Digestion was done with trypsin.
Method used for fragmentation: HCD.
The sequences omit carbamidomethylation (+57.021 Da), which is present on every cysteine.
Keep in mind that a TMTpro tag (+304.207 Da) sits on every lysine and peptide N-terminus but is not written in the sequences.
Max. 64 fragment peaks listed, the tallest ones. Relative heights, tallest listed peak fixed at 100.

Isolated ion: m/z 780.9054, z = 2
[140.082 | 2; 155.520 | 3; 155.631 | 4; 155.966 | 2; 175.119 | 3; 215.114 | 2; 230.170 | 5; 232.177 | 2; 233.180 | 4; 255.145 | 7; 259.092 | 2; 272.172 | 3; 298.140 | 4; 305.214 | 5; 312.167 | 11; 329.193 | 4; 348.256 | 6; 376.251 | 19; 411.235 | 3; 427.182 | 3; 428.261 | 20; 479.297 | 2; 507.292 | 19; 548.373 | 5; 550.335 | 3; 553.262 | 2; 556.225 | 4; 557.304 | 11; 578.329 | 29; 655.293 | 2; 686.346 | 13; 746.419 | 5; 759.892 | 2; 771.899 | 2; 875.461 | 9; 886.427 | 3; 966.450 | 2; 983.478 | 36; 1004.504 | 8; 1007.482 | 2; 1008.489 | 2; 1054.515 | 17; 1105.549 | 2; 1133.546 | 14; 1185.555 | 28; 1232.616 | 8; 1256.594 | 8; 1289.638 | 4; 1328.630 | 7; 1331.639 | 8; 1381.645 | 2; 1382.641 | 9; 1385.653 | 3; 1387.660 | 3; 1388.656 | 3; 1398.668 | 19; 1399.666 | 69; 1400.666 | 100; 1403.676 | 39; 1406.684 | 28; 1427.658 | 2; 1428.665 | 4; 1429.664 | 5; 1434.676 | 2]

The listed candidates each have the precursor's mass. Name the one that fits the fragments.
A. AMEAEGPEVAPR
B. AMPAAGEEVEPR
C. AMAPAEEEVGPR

C, AMAPAEEEVGPR. Matches (b and y ions) = 7 for A, 9 for B and 19 for C.

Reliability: almost certain, 99%
Matched peaks:
983.478: y_9
578.329: b_3
1185.555: y_11
428.261: y_4
376.251: b_1
507.292: b_2
1054.515: y_10
1133.546: b_8
686.346: y_6
557.304: y_5
312.167: y_3-NH3
875.461: b_6
1004.504: b_7
1232.616: b_9
255.145: y_2-NH3
348.256: a_1
746.419: b_5
305.214: tag ion
329.193: y_3
298.140: internal PAE
1289.638: b_10
556.225: internal PAEEE
175.119: y_1
411.235: y_4-NH3
427.182: internal PAEE
550.335: a_3
272.172: y_2
886.427: y_8
771.899: precursor-H2O++
655.293: internal PAEEEV
966.450: y_9-NH3
479.297: a_2
1105.549: a_8
259.092: internal EE